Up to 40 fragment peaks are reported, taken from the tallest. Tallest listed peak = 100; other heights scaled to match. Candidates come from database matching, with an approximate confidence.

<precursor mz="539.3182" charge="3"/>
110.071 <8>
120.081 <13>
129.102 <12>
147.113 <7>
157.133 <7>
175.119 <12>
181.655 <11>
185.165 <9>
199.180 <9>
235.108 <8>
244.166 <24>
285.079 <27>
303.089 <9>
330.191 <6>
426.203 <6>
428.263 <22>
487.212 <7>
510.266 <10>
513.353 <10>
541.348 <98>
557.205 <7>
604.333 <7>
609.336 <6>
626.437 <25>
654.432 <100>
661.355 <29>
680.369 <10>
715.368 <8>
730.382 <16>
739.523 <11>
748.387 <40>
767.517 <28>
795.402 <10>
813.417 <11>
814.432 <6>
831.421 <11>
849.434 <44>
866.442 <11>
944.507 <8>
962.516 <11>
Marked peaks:
y1 +K 147.113
y2 +P 244.166
y6 604.333
y7 +G 661.355
y8 +S 748.387
y9 +T 849.434
y10 +L 962.516
b4 428.263
b5 +I 541.348
b6 +I 654.432
b7 +L 767.517
y1-H2O 129.102
y8-H2O 730.382
y9-H2O 831.421
y10-H2O 944.507
a5 513.353
a6 626.437
a7 739.523
Call: RASIIILTSGTTGTPK
Assignment confidence: 99%
Modified residues: none
Molecular formula: C70H126N20O23
Calculated monoisotopic mass: 1614.9305 Da
Cleavages seen: 9 of 15
Protein match: Long-chain-fatty-acid--CoA ligase FadD13 (fadD2, P95227)
Neutral mass: 1614.933 Da
Stretches of unproven order: R1-I4, T11-T14
Likely interfering peptide: SVGVPAGAIADAVTSFR (3+), giving y1 175.119, y4 510.266, y5 609.336, y7 795.402, y8 866.442

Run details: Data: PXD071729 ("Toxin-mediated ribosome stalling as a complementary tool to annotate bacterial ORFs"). The specimen is from Mycobacterium tuberculosis H37Rv. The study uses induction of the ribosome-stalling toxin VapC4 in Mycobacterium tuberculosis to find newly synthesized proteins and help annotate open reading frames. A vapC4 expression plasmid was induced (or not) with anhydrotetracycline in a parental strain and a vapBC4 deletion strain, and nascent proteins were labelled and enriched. Digestion was done with trypsin. MS instrument: Orbitrap Eclipse.